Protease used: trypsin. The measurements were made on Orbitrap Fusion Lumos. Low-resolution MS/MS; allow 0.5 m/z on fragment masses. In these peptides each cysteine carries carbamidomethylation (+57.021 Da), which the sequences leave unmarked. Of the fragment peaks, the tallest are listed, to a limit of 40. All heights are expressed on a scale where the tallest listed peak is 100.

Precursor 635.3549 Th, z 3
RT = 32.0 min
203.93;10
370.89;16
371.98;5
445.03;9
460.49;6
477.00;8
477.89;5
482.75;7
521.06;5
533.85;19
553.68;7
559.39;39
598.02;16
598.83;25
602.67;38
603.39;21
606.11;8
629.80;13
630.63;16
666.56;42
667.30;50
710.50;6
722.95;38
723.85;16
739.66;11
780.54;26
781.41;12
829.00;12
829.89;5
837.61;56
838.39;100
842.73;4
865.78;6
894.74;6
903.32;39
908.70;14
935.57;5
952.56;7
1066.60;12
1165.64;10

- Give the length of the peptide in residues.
  It contains 17 residues.

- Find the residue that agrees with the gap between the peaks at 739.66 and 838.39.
  The peaks are 98.73 apart, matching valine (V) with residue mass 99.07.

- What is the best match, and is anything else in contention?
  VMNDLHEIGGVPVVLRR, 0.99

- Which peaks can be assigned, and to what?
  [(739.66, "y6"), (838.39, "y7"), (598.02, "y11++"), (666.56, "y12++"), (445.03, "y12+++"), (722.95, "y13++"), (482.75, "y13+++"), (780.54, "y14++"), (521.06, "y14+++"), (837.61, "y15++"), (903.32, "y16++"), (602.67, "y16+++"), (460.49, "b4"), (710.50, "b6"), (1066.60, "b10"), (1165.64, "b11"), (865.78, "b16++"), (477.00, "b8++ or y9++"), (533.85, "b10++ or y10++"), (629.80, "precursor-H2O+++")]

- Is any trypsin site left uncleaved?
  Number missed: 1, directly after R16.

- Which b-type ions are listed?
  b4, b6, b10, b11 and b16.

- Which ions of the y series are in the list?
  y6, y7, y11, y12, y13, y14, y15 and y16.